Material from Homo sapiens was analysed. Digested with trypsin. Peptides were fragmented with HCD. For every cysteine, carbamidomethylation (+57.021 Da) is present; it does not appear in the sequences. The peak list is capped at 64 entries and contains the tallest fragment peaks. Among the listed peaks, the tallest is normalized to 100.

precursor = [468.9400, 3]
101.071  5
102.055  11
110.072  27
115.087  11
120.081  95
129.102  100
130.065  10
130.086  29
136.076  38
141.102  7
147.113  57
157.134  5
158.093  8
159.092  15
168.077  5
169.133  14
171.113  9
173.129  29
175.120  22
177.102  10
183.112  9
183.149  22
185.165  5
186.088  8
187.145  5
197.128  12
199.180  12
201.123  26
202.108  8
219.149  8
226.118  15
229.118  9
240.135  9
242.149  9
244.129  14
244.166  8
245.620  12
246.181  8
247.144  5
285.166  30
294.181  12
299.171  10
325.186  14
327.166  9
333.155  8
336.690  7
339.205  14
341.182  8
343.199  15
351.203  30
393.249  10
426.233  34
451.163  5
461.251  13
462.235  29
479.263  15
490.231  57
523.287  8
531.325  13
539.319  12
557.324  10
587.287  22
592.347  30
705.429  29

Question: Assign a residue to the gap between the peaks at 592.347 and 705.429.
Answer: They sit 113.082 apart, and that matches leucine or isoleucine (L/I) (residue mass 113.084).

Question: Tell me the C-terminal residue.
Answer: Lysine (K).

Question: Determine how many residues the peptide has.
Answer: 12 residues.

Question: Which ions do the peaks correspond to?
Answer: y1 +K = 147.113, y2 +F = 294.181, y3 +G = 351.203, y4 +Q = 479.263, y4^2+ = 240.135, y5 +I = 592.347, y6 +I = 705.429, b2 +DK = 244.129, b3 +V = 343.199, b4 +M[Oxidation] = 490.231, b4^2+ = 245.620, b5 +P = 587.287, y1-18 = 129.102, y1-17 = 130.086, y4-18 = 461.251, y4-17 = 462.235, y9-17^2+ = 523.287, b2-18 = 226.118, b3-18 = 325.186, b4-64 = 426.233, internal QG-28 = 158.093, internal QG = 186.088, internal IQ = 242.149, internal IQG = 299.171, internal QGF = 333.155, immonium Q = 101.071, immonium F = 120.081

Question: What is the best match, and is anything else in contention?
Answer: DKVM[Oxidation]PLIIQGFK
Probability: 90%